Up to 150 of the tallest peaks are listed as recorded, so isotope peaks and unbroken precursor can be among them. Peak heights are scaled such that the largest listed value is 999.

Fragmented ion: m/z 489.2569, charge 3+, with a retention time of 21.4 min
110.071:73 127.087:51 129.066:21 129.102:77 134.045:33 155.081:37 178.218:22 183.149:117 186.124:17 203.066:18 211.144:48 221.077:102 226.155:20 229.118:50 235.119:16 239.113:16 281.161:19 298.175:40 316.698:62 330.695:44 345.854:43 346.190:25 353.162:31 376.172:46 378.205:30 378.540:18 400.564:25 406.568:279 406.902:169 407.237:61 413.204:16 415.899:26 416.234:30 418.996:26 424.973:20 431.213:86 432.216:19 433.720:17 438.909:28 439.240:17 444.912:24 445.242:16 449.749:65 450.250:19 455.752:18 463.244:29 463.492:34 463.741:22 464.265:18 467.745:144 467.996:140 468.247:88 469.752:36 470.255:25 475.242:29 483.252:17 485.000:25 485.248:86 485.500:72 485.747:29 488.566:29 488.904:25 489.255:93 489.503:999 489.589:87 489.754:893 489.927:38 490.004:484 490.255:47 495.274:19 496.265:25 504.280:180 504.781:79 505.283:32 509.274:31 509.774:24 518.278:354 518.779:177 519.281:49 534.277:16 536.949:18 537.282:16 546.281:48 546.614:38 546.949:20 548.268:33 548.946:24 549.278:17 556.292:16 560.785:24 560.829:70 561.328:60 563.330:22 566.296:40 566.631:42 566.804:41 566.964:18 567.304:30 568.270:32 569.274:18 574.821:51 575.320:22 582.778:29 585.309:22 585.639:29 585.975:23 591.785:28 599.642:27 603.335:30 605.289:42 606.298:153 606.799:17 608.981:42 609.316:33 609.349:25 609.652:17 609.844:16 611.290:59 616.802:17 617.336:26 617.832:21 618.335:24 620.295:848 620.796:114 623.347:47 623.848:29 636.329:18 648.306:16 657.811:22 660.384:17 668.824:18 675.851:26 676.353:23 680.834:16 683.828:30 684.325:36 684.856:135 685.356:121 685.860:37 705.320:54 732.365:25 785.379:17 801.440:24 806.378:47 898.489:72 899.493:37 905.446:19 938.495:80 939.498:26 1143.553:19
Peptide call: PPKTHVTHHPISD
Match confidence: weak
Close rivals: PPKTHVTHHPLSD (weak)
The I/L forms fit the peaks equally well.
Measured neutral mass: 1464.749 Da
Peak assignments for the first candidate: 110.071 = immonium H; 134.045 = y1; 203.066 = y2-H2O; 221.077 = y2; 281.161 = b5++; 298.175 = PIS internal; 330.695 = b6++; 376.172 = THH internal; 413.204 = y4-H2O; 431.213 = y4; 432.216 = y4 iso1; 449.749 = b8++; 450.250 = b8++ iso1; 464.265 = PKTH internal; 475.242 = HVTH internal; 483.252 = prec-H2O+++; 489.255 = prec+++; 489.589 = prec+++ iso1; 489.927 = prec+++ iso2; 509.274 = b9-H2O++; 509.774 = b9-H2O++ iso1; 518.278 = b9++; 518.779 = b9++ iso1; 519.281 = b9++ iso2; 563.330 = PKTHV internal; 566.804 = b10++; 567.304 = b10++ iso1; 568.270 = y5; 569.274 = y5 iso1; 623.347 = b11++; 623.848 = b11++ iso1; 636.329 = y11++; 660.384 = b6; 675.851 = y12-H2O++; 676.353 = y12-H2O++ iso1; 684.856 = y12++; 685.356 = y12++ iso1; 685.860 = y12++ iso2; 806.378 = y7; 898.489 = b8; 899.493 = b8 iso1; 905.446 = y8; 1143.553 = y10

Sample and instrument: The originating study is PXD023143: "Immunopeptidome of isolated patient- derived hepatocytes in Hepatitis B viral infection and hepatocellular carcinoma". The biological source of the sample is Homo sapiens. Recorded for this sample: extract: HLA-I bound peptides (immunoprecipitation). Measurement was carried out with no protease digestion. MS instrument: Orbitrap Fusion Lumos | fragmentation: HCD.